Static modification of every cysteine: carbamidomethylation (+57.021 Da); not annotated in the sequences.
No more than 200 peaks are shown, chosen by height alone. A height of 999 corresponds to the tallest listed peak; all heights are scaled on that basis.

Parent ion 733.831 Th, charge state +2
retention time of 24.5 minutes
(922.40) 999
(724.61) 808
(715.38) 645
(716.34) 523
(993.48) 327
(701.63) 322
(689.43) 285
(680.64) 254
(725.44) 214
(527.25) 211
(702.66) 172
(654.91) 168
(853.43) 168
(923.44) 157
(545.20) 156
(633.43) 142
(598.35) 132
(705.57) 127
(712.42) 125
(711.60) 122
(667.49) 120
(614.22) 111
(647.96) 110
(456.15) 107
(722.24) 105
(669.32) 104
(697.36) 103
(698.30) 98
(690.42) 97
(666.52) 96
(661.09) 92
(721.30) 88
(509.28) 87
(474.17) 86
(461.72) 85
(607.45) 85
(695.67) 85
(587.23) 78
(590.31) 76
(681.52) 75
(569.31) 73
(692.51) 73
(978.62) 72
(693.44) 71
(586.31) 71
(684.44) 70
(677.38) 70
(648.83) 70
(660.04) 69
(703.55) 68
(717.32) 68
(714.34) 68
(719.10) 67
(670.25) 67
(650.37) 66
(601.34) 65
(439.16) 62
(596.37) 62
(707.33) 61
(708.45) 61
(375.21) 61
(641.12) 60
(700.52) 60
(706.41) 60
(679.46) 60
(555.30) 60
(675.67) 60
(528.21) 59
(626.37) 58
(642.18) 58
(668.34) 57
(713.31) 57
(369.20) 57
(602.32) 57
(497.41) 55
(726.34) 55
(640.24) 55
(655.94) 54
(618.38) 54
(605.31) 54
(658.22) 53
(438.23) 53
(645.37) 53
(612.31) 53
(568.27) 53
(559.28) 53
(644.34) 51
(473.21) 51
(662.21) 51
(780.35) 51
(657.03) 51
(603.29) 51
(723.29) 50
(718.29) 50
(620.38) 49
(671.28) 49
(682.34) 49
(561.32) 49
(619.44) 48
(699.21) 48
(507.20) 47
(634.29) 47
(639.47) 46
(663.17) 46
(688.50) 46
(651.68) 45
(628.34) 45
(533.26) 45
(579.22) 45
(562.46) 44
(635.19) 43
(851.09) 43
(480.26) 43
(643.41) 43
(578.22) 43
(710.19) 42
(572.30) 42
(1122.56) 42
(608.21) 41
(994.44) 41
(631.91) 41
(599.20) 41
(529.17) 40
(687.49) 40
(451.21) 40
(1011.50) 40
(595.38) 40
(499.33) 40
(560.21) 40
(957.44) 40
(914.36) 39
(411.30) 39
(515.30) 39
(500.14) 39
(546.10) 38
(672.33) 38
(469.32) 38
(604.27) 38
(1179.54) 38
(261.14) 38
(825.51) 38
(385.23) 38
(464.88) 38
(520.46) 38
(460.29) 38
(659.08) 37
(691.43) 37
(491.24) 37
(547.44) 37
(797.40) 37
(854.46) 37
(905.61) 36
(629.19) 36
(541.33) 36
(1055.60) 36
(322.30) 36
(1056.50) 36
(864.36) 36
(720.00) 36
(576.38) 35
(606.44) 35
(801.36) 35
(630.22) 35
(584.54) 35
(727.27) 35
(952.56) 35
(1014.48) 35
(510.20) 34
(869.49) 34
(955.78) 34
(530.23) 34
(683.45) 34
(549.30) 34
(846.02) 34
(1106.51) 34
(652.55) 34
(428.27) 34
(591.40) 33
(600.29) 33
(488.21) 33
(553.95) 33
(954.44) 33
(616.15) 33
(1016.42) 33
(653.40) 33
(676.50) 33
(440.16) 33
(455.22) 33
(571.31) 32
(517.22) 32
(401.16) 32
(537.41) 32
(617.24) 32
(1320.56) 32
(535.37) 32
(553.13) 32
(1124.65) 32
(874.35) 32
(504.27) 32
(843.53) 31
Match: ASEGEAPVQM[+15.9949]EFR [99%]
Calculated monoisotopic mass: 1465.6507 Da; Share of listed intensity explained: 26%; Cleavages seen: 7 of 12; Measured neutral mass: 1465.647 Da; Order not fixed by the main ion series: A1-S2, P7-Q9, E11-R13
Peak labels:
ion	m/z
y3	451.21
b5-H2O	456.15
y7(2+)	461.72
b5	474.17
b6-H2O	527.25
b6-H2O 13C	528.21
b6	545.20
b6 13C	546.10
y4	598.35
y4 13C	599.20
a7	614.22
y11(2+)	654.91
y12-H2O(2+)	689.43
p-H2O(2+)	724.61
y7	922.40
y7 13C	923.44
y8	993.48
y8 13C	994.44
b10	1016.42
y9	1122.56
y10	1179.54

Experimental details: Conditions of this sample: run type: standard; material: synthetic tryptic peptide pool. Acquisition: CID on Orbitrap Fusion ETD. Fragment m/z values are accurate only to about 0.5. The peptides are synthetic standards.